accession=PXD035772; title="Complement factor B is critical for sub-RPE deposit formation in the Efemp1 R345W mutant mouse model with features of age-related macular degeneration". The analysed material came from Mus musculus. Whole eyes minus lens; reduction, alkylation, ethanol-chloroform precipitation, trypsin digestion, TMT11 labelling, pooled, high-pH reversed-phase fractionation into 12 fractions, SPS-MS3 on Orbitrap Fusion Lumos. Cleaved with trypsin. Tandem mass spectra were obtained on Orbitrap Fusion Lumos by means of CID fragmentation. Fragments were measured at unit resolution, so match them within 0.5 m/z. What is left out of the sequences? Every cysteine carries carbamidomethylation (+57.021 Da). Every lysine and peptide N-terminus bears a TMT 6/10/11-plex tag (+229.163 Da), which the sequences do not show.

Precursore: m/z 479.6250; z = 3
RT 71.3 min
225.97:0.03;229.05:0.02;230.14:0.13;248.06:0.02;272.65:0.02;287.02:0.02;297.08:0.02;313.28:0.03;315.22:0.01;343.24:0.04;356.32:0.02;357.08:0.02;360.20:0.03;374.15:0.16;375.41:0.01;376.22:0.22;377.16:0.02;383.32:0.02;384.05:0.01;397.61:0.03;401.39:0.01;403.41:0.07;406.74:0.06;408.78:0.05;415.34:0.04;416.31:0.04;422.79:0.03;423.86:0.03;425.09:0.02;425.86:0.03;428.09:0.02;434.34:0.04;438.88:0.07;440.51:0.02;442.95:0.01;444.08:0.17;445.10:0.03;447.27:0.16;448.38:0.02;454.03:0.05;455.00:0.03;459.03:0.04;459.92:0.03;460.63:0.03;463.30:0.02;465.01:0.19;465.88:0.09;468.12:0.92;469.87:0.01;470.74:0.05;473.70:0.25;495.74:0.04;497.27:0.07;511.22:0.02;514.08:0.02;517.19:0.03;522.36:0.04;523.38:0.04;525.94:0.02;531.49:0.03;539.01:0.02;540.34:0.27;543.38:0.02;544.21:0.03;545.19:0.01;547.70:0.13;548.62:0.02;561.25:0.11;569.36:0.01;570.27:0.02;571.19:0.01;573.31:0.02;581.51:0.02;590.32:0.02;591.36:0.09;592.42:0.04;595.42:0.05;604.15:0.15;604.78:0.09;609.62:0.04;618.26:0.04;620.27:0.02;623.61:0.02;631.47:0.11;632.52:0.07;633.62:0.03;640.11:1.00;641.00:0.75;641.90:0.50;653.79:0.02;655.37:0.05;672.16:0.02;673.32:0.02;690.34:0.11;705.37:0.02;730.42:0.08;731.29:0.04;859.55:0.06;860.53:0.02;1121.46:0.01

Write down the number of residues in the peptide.
Residue count: 8.

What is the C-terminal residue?
Lysine, K.

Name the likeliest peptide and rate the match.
{"LTFRENAK": 0.99}

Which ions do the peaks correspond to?
343.24 = b1; 374.15 = b4²⁺; 376.22 = y1; 377.16 = y1 13C; 416.31 = a2; 438.88 = b5²⁺; 447.27 = y2; 448.38 = y2 13C; 473.70 = precursor-H2O³⁺; 495.74 = b6²⁺; 497.27 = y6²⁺; 547.70 = y7²⁺; 561.25 = y3; 573.31 = b3-H2O; 591.36 = b3; 592.42 = b3 13C; 673.32 = y4-NH3; 690.34 = y4; 730.42 = b4-NH3; 731.29 = b4-NH3 13C

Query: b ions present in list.
b1, b3, b4, b5 and b6.

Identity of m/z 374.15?
The signal at m/z 374.15 is annotated b4²⁺: the first 4 residues (LTFR), charge 2+.